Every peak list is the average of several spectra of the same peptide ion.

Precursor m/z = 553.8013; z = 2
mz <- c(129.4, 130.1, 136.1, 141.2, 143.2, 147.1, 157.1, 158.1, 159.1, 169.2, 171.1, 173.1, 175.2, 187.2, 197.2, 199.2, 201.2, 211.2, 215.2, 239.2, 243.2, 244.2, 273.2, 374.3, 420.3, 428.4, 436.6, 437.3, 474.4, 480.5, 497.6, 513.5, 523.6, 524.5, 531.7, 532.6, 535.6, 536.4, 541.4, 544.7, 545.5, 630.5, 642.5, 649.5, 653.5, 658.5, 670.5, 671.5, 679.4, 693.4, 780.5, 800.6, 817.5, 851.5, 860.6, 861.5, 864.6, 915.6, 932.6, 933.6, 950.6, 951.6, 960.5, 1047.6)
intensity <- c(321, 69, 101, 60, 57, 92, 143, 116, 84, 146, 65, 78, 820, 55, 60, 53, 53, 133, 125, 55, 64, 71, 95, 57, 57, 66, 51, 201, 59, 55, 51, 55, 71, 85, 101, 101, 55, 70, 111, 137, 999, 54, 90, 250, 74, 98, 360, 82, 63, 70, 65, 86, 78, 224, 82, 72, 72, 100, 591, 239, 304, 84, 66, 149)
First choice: RVATLEFDR, confident, 99%
Modifications: none
Calculated monoisotopic mass: 1105.5880 Da
Ion assignments: 175.2 [y1]; 437.3 [y3]; 679.4 [y5]; 780.5 [y6]; 851.5 [y7]; 950.6 [y8]; 428.4 [b4]; 541.4 [b5]; 670.5 [b6]; 817.5 [b7]; 932.6 [b8]; 157.1 [y1-H2O]; 273.2 [y2-NH3]; 420.3 [y3-NH3]; 239.2 [b2-NH3]; 524.5 [b5-NH3]; 653.5 [b6-NH3]; 800.6 [b7-NH3]; 915.6 [b8-NH3]; 513.5 [a5]; 642.5 [a6]; 544.7 [precursor-H2O++]; 671.5 [b6 isotope]; 933.6 [b8 isotope]; 951.6 [y8 isotope]

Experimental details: This one is from Zea mays. Fragmentation | HCD. Expect fragment mass errors of up to 0.5 m/z.